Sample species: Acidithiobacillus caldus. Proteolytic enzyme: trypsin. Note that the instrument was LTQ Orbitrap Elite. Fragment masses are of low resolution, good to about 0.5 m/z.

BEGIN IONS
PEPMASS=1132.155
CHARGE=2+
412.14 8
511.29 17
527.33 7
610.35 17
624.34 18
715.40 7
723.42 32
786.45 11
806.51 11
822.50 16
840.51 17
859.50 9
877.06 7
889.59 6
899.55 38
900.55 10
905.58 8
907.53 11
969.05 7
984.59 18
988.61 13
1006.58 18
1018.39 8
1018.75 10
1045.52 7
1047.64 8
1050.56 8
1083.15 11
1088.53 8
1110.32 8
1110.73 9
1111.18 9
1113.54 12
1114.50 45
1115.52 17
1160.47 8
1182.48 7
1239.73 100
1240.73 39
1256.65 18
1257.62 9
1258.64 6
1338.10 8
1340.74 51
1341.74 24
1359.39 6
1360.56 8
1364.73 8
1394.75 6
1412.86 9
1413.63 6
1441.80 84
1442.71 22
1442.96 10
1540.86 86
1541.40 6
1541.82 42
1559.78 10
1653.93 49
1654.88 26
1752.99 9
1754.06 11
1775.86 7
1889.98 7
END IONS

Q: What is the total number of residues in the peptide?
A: Number of residues: 22.

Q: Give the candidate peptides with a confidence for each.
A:
#1 VPVSGAVIVTTPQDIALLDARK 98%

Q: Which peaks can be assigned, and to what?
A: y6 (715.40), y7 (786.45), y8 (899.55), y11 (1239.73), y12 (1340.74), y13 (1441.80), y14 (1540.86), y15 (1653.93), y16 (1752.99), y16^2+ (877.06), y19^2+ (984.59), b6 (511.29), b7 (610.35), b8 (723.42), b9 (822.50), b14 (1364.73), b19 (1889.98), b10-H2O (905.58), b11-H2O (1006.58), y8 13C (900.55), y11 13C (1240.73), y12 13C (1341.74), y13 13C (1442.71), y15 13C (1654.88), y16 13C (1754.06)

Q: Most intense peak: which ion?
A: The peak at m/z 1239.73 is y11: the last 11 residues (PQDIALLDARK), charge 1+.

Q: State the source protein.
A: Iron-sulfur cluster carrier protein (BAE27_05605, A0A1E7YNX8), residues 224 to 245 (shared; other genes: 1).